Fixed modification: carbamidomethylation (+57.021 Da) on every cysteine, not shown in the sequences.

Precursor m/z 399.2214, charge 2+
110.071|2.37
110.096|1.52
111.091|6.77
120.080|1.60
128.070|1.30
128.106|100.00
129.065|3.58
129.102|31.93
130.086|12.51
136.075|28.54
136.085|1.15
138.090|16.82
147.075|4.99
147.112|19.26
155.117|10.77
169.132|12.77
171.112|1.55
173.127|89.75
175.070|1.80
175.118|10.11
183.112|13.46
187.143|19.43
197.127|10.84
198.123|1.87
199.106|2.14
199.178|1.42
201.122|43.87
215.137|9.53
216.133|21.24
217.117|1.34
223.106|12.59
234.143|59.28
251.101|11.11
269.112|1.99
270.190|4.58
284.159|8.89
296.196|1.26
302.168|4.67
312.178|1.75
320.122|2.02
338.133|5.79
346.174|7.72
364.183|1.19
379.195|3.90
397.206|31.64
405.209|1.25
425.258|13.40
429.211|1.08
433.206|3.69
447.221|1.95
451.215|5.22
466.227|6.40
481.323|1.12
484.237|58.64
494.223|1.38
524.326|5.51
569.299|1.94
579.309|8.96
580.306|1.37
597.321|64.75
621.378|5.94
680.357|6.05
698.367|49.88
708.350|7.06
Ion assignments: 129.10 = y1-H2O, 130.09 = y1-NH3, 136.08 = Imm-Y, 147.11 = y1, 173.13 = a2, 183.11 = b2-H2O, 187.14 = int(TL-CO), 197.13 = int(TL-H2O), 201.12 = b2, 215.14 = int(TL), 216.13 = y2-H2O, 217.12 = y2-NH3, 223.11 = int(SY-CO), 234.14 = y2, 251.10 = int(SY), 284.16 = int(TLS-H2O), 296.20 = b3-H2O, 302.17 = int(TLS), 320.12 = int(SYS-H2O), 338.13 = int(SYS), 346.17 = int(LSY-H2O), 364.18 = int(LSY), 379.20 = y3-H2O, 397.21 = y3, 451.22 = int(LSYS), 466.23 = y4-H2O, 484.24 = y4, 579.31 = y5-H2O, 597.32 = y5, 680.36 = y6-H2O, 698.37 = y6
Likeliest peptide: VTLSYSK, probability 99%
Modified residues: none
Elemental formula: C36H60N8O12
Measured neutral mass: 796.428 Da
Residues the ladder does not order: none

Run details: The biological source of the sample is Homo sapiens. Protein cleavage by trypsin. The experiment used HCD for fragmentation.